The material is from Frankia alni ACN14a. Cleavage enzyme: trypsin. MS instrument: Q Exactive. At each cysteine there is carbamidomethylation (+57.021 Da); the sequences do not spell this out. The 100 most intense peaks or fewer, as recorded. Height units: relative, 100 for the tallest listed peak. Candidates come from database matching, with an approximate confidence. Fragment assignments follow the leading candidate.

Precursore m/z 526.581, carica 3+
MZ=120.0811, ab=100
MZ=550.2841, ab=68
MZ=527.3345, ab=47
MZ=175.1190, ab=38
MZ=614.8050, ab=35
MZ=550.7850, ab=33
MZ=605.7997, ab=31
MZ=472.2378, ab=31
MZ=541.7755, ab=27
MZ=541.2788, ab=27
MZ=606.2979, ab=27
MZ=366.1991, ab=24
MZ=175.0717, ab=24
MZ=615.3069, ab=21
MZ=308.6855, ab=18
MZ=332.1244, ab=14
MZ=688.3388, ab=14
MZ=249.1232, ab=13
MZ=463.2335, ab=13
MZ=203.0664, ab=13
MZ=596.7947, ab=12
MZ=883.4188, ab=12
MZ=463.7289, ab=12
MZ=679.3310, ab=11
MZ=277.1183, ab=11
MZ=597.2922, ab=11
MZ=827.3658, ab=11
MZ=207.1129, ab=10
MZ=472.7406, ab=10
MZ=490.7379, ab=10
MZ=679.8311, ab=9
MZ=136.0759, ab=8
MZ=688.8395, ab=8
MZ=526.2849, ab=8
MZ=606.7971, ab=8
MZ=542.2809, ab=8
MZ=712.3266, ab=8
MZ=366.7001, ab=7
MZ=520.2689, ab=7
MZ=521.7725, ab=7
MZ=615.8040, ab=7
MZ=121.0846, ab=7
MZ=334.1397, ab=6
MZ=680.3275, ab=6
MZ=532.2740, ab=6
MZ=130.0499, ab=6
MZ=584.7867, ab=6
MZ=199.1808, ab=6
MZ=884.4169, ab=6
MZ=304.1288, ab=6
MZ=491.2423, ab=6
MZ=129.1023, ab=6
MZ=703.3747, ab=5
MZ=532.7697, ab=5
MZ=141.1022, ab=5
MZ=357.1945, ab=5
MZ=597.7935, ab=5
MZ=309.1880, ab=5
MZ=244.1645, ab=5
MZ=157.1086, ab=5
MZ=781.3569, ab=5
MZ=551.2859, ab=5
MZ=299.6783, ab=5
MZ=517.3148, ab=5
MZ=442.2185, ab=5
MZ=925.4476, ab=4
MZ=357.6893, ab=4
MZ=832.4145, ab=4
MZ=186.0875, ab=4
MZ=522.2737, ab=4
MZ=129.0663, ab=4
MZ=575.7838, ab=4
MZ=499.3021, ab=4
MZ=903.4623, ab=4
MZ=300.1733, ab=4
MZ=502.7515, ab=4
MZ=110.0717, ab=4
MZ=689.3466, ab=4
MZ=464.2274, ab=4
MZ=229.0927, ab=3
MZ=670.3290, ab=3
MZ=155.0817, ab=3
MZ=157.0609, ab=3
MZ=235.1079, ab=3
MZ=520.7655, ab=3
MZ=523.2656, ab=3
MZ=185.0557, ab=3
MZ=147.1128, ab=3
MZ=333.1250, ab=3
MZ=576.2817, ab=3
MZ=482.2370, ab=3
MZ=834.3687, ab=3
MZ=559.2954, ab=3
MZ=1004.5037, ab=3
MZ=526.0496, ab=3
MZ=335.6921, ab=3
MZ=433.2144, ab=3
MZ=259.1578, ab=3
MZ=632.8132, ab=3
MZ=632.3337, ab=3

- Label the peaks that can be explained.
  175.1190: y1 | 244.1645: y3 2+ | 308.6855: y4 2+ | 366.1991: y5 2+ | 472.2378: y7 2+ | 521.7725: y8 2+ | 550.2841: y9 2+ | 614.8050: y10 2+ | 688.3388: y11 2+ | 203.0664: b2 | 157.1086: y1-H2O | 299.6783: y4-H2O 2+ | 300.1733: y4-NH3 2+ | 357.1945: y5-H2O 2+ | 357.6893: y5-NH3 2+ | 463.2335: y7-H2O 2+ | 463.7289: y7-NH3 2+ | 541.2788: y9-H2O 2+ | 541.7755: y9-NH3 2+ | 605.7997: y10-H2O 2+ | 679.3310: y11-H2O 2+ | 185.0557: b2-H2O | 332.1244: b3-H2O | 175.0717: a2 | 207.1129: internal-SF-CO | 235.1079: internal-SF | 249.1232: internal-FE-CO | 277.1183: internal-FE | 334.1397: internal-FEG | 120.0811: Imm-F | 121.0846: Imm-F isotope | 309.1880: y4 2+ isotope | 333.1250: b3-H2O isotope | 366.7001: y5 2+ isotope | 464.2274: y7-NH3 2+ isotope | 472.7406: y7 2+ isotope | 522.2737: y8 2+ isotope | 542.2809: y9-NH3 2+ isotope | 550.7850: y9 2+ isotope | 551.2859: y9 2+ 2nd isotope | 606.2979: y10-H2O 2+ isotope | 606.7971: y10-H2O 2+ 2nd isotope | 615.3069: y10 2+ isotope | 615.8040: y10 2+ 2nd isotope | 679.8311: y11-H2O 2+ isotope | 680.3275: y11-H2O 2+ 2nd isotope | 688.8395: y11 2+ isotope | 689.3466: y11 2+ 2nd isotope

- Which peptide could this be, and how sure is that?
  #1 DSFEGVPDDERRR (prob. 0.99)